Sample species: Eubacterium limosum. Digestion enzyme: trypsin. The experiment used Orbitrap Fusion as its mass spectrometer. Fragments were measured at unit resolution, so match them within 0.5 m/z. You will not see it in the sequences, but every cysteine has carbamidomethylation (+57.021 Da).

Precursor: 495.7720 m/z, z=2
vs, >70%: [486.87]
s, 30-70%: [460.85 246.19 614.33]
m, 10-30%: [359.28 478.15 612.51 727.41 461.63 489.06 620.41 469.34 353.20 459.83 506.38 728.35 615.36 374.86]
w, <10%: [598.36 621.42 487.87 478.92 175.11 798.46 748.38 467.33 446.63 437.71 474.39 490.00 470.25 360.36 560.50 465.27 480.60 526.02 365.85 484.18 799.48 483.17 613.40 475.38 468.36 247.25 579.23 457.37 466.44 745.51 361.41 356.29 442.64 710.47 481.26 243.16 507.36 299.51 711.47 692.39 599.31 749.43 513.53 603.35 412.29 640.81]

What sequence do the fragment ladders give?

The precursor at m/z 495.7720 with charge 2+ has a neutral mass of 989.529 Da.

The y series is read from the C-terminus and starts from water plus a proton (19.018):
y1 175.11: +156.09 = R
y2 246.19: +71.08 = A
y3 359.28: +113.09 = L/I
y4 506.38: +147.10 = F
y5 620.41: +114.03 = N
y6 748.38: +127.97 = K/Q
Remaining mass between the last y ion and MH+: 242.16 = a gap that fits E + L/I, or K/Q + N (order open)

In the b series, reading runs from the N-terminus and begins at a proton (1.007):
b2 243.16: +242.15 = a gap that fits E + L/I, or K/Q + N (order open)
b? 745.51: +502.35 = a gap, not read here
Taking water and the last b ion from MH+ leaves 227.02 = a gap that fits A + R, or K/Q + V, or L/I + N (order open)

The steps fix [gap 242.15](K/Q)NFLAR, where a mass stands for residues that they leave open. Leu and Ile weigh the same, so both are written L.

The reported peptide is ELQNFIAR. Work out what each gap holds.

242.15 Da is EL, whose residues add up to 242.127.
The peptide's calculated mass is 989.529 Da.

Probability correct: 99%
Fragment matches: y1 at 175.11 | y2 at 246.19 | y3 at 359.28 | y4 at 506.38 | y5 at 620.41 | y6 at 748.38 | y6(2+) at 374.86 | b2 at 243.16 | b6 at 745.51 | y5-NH3 at 603.35 | b3-H2O at 353.20 | b4-H2O at 467.33 | b5-H2O at 614.33 | b6-H2O at 727.41 | b7-H2O at 798.46 | precursor-H2O(2+) at 486.87 | y3 13C at 360.36 | y4 13C at 507.36 | b5-H2O 13C at 615.36 | y5 13C at 621.42 | y6 13C at 749.43